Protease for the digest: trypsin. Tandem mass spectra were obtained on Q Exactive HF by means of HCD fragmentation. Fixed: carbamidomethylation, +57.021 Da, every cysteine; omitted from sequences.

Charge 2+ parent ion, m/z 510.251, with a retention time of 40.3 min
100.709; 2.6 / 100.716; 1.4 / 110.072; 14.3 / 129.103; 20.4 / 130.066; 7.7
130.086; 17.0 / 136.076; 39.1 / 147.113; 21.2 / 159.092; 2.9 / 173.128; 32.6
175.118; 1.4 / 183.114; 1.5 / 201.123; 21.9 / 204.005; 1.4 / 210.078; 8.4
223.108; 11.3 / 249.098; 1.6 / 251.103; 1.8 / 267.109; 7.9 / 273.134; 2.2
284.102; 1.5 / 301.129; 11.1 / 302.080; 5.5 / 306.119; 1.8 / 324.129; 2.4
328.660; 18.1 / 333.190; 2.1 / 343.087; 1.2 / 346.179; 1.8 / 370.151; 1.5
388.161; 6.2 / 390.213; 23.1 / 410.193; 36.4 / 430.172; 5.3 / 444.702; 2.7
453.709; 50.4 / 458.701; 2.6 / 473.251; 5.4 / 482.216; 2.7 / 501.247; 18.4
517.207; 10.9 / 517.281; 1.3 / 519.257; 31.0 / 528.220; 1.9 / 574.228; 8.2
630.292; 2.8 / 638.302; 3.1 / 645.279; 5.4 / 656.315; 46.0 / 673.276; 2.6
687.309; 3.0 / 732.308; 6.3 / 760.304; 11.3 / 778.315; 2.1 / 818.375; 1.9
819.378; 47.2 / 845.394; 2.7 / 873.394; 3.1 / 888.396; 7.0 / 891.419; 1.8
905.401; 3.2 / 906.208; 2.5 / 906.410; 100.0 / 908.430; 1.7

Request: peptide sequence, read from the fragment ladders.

Charge 2+ and m/z 510.251 put the neutral mass of the precursor at 1018.487 Da.

We read the y series from the C-terminus, starting from water plus a proton (19.018):
y1 147.113: +128.095 = K
y2 333.190: +186.077 = W
y3 390.213: +57.023 = G
y4 519.257: +129.044 = E
y5 656.315: +137.058 = H
y6 819.378: +163.063 = Y
y7 906.410: +87.032 = S
Difference between MH+ and the last y ion: 113.08 = L/I

b series, read from the N-terminus, beginning at a proton (1.007):
b2 201.123: +200.116 = a mass that would fit L/I + S, or T + V
b4 501.247: +300.124 = a mass that would fit H + Y, or N + W
b5 630.292: +129.045 = E
b6 687.309: +57.017 = G
b7 873.394: +186.085 = W
From the end of the b ladder to the whole peptide (MH+, less water): 128.09 = K

The peptide matched here is ISYHEGWK; its mass is calculated as 1018.487 Da. The mass differences alone cannot distinguish L from I.

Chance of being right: 0.99
Matched peaks: {"147.113": "y1", "333.190": "y2", "390.213": "y3", "519.257": "y4", "656.315": "y5", "328.660": "y5(2+)", "819.378": "y6", "410.193": "y6(2+)", "906.410": "y7", "453.709": "y7(2+)", "201.123": "b2", "501.247": "b4", "630.292": "b5", "687.309": "b6", "873.394": "b7", "129.103": "y1-H2O", "130.086": "y1-NH3", "638.302": "y5-H2O", "888.396": "y7-H2O", "444.702": "y7-H2O(2+)", "183.114": "b2-H2O", "346.179": "b3-H2O", "173.128": "a2", "473.251": "a4", "845.394": "a7", "223.108": "SY-CO internal", "249.098": "HE-H2O internal", "251.103": "SY internal", "267.109": "HE internal", "273.134": "YH-CO internal", "301.129": "YH internal", "306.119": "HEG-H2O internal", "324.129": "HEG internal", "370.151": "SYH-H2O internal", "388.161": "SYH internal", "430.172": "YHE internal", "517.207": "SYHE internal", "110.072": "imm H", "136.076": "imm Y", "159.092": "imm W"}